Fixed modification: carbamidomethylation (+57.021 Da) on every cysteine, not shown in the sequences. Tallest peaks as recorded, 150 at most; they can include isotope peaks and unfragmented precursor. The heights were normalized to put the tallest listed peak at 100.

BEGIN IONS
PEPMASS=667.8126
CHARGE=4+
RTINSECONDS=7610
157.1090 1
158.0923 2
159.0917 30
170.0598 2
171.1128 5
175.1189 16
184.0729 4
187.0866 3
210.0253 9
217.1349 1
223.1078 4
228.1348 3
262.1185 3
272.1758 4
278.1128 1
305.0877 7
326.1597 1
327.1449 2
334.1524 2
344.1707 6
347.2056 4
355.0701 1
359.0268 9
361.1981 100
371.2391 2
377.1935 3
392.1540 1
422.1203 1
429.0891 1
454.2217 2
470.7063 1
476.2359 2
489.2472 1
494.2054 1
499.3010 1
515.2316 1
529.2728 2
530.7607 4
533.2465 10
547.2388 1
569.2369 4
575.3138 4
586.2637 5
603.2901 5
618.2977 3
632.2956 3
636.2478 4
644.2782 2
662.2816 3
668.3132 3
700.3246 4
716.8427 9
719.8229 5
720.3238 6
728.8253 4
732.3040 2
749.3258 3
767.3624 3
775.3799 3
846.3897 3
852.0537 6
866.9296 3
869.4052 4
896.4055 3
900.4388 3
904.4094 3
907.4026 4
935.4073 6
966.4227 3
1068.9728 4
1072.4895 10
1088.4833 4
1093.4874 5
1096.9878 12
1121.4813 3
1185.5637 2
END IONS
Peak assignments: 157.1090 is y1-H2O | 158.0923 is y1-NH3 | 159.0917 is immonium W | 171.1128 is b2 | 175.1189 is y1 | 228.1348 is b3 | 262.1185 is FN internal | 278.1128 is NY internal | 334.1524 is FW internal | 344.1707 is y2-NH3 | 361.1981 is y2 | 392.1540 is NNY internal | 489.2472 is b5 | 515.2316 is y4-H2O | 530.7607 is y8++ | 533.2465 is y4 | 586.2637 is b6-NH3 | 603.2901 is b6 | 644.2782 is y5-H2O | 662.2816 is y5 | 700.3246 is y11++ | 719.8229 is y12-H2O++ | 720.3238 is y12-H2O++ 13C | 728.8253 is y12++ | 749.3258 is b7-NH3 | 775.3799 is y6 | 869.4052 is y14-H2O++ | 896.4055 is b8-NH3 | 904.4094 is y7 | 1088.4833 is b19-NH3++ | 1096.9878 is b19++
Plausible peptides: {"IGGFNNYFWIGLSDRELEGDWR, carrying an aluminium ion in place of three protons (+23.958 Da) at an undetermined site": "probable"}
Neutral mass: 2667.221 Da

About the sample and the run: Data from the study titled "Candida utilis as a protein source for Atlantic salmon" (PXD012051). Organism: Salmo salar. Experimental condition: material: blood plasma. Protease used: trypsin. Spectrometer: Q Exactive.